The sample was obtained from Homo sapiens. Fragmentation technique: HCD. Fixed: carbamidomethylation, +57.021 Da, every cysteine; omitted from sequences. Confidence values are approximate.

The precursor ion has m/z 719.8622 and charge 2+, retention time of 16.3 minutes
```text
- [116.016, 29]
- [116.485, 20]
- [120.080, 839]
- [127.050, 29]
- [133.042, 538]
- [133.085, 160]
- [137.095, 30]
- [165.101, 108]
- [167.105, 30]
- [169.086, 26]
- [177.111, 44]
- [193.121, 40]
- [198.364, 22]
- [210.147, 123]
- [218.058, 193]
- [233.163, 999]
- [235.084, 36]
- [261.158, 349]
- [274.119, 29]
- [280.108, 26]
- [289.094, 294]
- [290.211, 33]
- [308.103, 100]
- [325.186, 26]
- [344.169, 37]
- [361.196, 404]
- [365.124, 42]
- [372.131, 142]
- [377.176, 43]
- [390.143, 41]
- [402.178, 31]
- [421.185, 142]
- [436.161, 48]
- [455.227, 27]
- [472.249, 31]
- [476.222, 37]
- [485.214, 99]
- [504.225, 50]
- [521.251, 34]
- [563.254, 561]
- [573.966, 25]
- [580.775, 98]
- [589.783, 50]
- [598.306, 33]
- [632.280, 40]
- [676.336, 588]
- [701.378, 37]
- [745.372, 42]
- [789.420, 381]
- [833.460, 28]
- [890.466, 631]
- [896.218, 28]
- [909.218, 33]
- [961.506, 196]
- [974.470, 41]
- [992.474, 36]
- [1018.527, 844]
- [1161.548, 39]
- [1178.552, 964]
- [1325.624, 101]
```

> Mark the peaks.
[(233.16, "a2"), (1178.55, "y10"), (1018.53, "y9"), (120.08, "imm(F)"), (890.47, "y7"), (676.34, "y5"), (563.25, "y4"), (133.04, "imm(C(cam))"), (361.20, "y2"), (789.42, "y6"), (261.16, "b2"), (289.09, "int. CGA"), (961.51, "y8"), (218.06, "int. CG"), (421.19, "b3"), (1325.62, "y11"), (308.10, "int. FC"), (580.78, "y10-H2O++"), (589.78, "y10++"), (436.16, "int. FCGA"), (745.37, "b7-H2O"), (365.12, "int. FCG"), (390.14, "int. CGAT"), (632.28, "b6-H2O"), (476.22, "y3"), (344.17, "y2-NH3"), (472.25, "y8-H2O++"), (280.11, "int. FC-CO")]

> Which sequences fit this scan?
LFCGATLISDRW
Confidence: 0.99
Could also be: -

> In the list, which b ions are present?
b2 and b3.

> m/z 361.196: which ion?
For m/z 361.196, the assignment is y2: the last 2 residues (RW), charge 1+.